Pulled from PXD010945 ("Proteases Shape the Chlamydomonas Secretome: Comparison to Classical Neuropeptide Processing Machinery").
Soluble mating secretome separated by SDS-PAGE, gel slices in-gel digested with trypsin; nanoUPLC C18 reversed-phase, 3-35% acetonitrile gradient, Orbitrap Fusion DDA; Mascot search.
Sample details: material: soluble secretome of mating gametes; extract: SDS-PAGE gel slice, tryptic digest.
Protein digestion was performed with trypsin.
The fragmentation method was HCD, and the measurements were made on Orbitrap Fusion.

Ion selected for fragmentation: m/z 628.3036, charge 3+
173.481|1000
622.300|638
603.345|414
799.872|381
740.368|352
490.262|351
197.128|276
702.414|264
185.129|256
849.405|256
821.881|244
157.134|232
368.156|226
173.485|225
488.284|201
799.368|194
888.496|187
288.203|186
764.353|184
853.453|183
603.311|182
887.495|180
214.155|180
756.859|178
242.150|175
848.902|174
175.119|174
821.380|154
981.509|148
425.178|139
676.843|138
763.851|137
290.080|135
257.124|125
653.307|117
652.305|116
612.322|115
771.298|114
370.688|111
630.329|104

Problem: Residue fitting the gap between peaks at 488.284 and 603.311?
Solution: They sit 115.027 apart, and that matches aspartate (D) (residue mass 115.027).

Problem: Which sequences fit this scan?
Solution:
#1 QLEC[+57.0215]EEIQIHDAELR, 0.99

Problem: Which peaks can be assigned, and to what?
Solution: y1 at 175.119, y2 at 288.203, y4 at 488.284, y5 at 603.311, y6 at 740.368, y6^2 at 370.688, y7 at 853.453, y8 at 981.509, y10^2 at 612.322, y11^2 at 676.843, y12^2 at 756.859, y13^2 at 821.380, b2 at 242.150, b6-18 at 771.298, a2 at 214.155, parent-18^3 at 622.300, y13^2 13C at 821.881

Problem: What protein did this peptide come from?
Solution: Arsenite methyltransferase (CHLRE_11g467612v5, A0A2K3D7F7), residues 283 to 297 (not unique: other genes encoding it, 1).

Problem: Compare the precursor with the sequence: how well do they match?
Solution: By calculation the m/z is 628.3036, which means an error of -0.1 ppm.